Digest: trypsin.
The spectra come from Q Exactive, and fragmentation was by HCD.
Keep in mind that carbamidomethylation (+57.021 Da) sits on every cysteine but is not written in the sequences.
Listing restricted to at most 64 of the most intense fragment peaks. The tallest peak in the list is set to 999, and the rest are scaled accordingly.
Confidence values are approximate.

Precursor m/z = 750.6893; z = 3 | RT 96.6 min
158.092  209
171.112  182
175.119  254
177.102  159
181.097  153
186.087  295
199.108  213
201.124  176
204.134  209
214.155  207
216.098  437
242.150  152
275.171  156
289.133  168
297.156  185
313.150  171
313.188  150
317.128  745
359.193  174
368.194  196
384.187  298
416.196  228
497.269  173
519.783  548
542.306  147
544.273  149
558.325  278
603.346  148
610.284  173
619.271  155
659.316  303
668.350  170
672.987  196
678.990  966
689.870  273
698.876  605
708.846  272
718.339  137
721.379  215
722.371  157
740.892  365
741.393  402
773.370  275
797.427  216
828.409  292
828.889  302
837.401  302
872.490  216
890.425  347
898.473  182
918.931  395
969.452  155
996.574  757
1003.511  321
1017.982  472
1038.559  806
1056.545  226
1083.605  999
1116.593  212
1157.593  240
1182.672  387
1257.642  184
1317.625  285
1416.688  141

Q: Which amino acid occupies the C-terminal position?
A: R = arginine.

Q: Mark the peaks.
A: 175.119 [y1 +R] | 603.346 [y5] | 797.427 [y7 +GH] | 898.473 [y8 +T] | 1056.545 [y10 +GT] | 1157.593 [y11 +T] | 1317.625 [y12 +C] | 659.316 [y12(2+)] | 1416.688 [y13 +V] | 708.846 [y13(2+)] | 773.370 [y14(2+) +E] | 837.401 [y15(2+) +Q] | 918.931 [y16(2+) +Y] | 969.452 [y17(2+) +T] | 1017.982 [y18(2+) +P] | 678.990 [y18(3+)] | 216.098 [b2 +TN] | 313.150 [b3 +P] | 158.092 [y1-NH3] | 828.889 [y15-NH3(2+)] | 619.271 [int(PTYQE)] | 718.339 [int(PTYQEV)]

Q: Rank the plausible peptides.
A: {"TNPTYQEVCTGTTGHTEVVR": "99%"}